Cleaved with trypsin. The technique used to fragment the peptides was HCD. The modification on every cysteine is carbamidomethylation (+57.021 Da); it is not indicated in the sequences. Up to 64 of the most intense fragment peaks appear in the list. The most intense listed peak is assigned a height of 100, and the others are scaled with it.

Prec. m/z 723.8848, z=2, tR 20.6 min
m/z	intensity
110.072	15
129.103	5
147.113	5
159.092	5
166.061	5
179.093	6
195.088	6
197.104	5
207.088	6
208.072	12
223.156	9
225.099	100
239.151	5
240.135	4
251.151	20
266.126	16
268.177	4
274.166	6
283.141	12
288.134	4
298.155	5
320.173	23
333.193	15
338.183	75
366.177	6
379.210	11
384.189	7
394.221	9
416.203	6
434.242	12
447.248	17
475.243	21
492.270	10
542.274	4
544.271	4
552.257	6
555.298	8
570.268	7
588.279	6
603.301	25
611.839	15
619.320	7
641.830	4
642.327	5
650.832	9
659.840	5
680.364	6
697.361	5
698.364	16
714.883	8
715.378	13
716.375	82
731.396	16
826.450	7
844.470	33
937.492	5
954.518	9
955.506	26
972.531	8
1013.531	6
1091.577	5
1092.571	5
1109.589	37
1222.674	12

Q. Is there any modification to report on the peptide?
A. No, none to report.

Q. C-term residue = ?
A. Residue: lysine (K).

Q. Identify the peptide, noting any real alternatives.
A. SHLHQKPGQTWK (almost certain)

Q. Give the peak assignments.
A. 110.072 (imm. H); 129.103 (y1-H2O); 147.113 (y1); 159.092 (imm. W); 197.104 (a2); 207.088 (b2-H2O); 223.156 (int(HL-CO)); 225.099 (b2); 251.151 (int(HL)); 266.126 (int(HQ)); 283.141 (int(PGQ)); 288.134 (int(TW)); 320.173 (b3-H2O); 333.193 (y2); 338.183 (b3); 379.210 (int(LHQ)); 384.189 (int(PGQT)); 394.221 (int(HQK)); 434.242 (y3); 447.248 (a4); 475.243 (b4); 555.298 (y9(2+)); 570.268 (int(PGQTW)); 603.301 (b5); 611.839 (y10(2+)); 619.320 (y5); 641.830 (b11-H2O(2+)); 642.327 (b11-H2O(2+) isotope); 650.832 (b11(2+)); 680.364 (y11(2+)); 698.364 (y6-H2O); 714.883 (precursor-H2O(2+)); 715.378 (precursor-NH3(2+)); 716.375 (y6); 731.396 (b6); 844.470 (y7); 954.518 (y8-H2O); 955.506 (y8-NH3); 972.531 (y8); 1013.531 (b9); 1091.577 (y9-H2O); 1092.571 (y9-NH3); 1109.589 (y9); 1222.674 (y10)